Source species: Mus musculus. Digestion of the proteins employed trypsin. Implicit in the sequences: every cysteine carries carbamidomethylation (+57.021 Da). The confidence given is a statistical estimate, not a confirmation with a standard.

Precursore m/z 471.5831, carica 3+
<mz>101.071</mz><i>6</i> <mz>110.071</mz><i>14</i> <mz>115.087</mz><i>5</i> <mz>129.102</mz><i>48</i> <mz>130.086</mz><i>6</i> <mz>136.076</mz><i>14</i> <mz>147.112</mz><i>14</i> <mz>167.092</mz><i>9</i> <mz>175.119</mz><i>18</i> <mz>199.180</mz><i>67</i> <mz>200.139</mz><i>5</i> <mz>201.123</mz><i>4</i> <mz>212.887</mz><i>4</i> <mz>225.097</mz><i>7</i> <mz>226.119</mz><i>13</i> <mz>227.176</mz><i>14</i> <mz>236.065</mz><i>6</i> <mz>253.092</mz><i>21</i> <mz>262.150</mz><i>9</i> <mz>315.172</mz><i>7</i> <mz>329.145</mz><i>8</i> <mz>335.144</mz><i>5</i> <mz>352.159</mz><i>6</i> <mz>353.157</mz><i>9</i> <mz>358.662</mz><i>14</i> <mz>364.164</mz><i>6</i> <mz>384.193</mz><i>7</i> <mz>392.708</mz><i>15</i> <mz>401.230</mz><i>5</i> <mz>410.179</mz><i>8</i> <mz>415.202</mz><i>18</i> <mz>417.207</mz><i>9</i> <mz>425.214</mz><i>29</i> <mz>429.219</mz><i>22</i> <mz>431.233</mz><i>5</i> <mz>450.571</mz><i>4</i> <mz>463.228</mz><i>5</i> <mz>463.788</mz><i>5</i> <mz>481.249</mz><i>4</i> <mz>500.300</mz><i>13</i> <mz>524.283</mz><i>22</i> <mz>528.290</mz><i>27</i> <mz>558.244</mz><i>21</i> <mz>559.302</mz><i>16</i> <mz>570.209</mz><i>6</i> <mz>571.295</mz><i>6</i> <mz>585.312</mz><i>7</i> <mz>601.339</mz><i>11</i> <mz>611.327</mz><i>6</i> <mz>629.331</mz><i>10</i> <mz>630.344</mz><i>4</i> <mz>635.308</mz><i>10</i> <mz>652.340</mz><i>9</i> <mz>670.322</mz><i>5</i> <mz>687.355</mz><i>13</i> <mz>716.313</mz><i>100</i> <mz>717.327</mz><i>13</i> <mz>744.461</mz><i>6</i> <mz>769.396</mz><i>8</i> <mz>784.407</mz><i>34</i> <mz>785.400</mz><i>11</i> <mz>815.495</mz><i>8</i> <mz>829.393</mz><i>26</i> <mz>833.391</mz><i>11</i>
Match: RSGGAVTPQQQQR (prob. 99%)
PTMs: none
Monoisotopic mass: 1411.7280 Da
Precursor mass error: -0.4 ppm
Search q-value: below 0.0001
From protein: Adenylate cyclase type 5 (Adcy5, P84309)
Protein positions: 56-68
Neutral mass: 1411.727 Da
Ion assignments:
| m/z | ion |
|---|---|
| 101.071 | Q immonium |
| 175.119 | y1 |
| 315.172 | b7 2+ |
| 384.193 | y6-NH3 2+ |
| 392.708 | y6 2+ |
| 429.219 | b5 |
| 431.233 | y3 |
| 528.290 | b6 |
| 559.302 | y4 |
| 585.312 | y11 2+ |
| 601.339 | a7 |
| 611.327 | b7-H2O |
| 629.331 | b7 |
| 670.322 | y5-NH3 |
| 687.355 | y5 |
| 784.407 | y6 |